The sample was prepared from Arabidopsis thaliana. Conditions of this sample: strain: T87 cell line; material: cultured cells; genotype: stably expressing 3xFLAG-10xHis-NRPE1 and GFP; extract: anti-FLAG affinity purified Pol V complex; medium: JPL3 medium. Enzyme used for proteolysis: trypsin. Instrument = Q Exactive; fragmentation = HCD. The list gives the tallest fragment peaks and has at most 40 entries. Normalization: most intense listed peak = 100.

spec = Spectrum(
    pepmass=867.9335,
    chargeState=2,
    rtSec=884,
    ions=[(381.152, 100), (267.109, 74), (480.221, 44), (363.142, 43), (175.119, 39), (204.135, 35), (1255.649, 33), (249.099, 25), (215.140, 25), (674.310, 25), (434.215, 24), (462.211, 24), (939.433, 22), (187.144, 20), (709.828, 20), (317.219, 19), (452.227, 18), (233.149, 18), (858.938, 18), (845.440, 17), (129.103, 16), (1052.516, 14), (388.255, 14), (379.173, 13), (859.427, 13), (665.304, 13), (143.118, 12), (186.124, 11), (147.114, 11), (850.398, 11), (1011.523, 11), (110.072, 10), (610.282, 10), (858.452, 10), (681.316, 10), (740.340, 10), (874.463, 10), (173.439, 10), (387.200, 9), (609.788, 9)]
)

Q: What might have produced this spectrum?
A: EHNVPFHTDAAQAIGK
Confidence: confident, 99%

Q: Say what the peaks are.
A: 147.114 -> y1 +K, 204.135 -> y2 +G, 317.219 -> y3 +I, 388.255 -> y4 +A, 874.463 -> y9, 1011.523 -> y10 +H, 1255.649 -> y12 +PF, 267.109 -> b2 +EH, 381.152 -> b3 +N, 480.221 -> b4 +V, 610.282 -> b11^2+, 674.310 -> b12^2+ +Q, 709.828 -> b13^2+ +A, 129.103 -> y1-H2O, 186.124 -> y2-H2O, 249.099 -> b2-H2O, 363.142 -> b3-H2O, 462.211 -> b4-H2O, 665.304 -> b12-H2O^2+, 452.227 -> a4, 859.427 -> p-NH3^2+, 110.072 -> Imm-H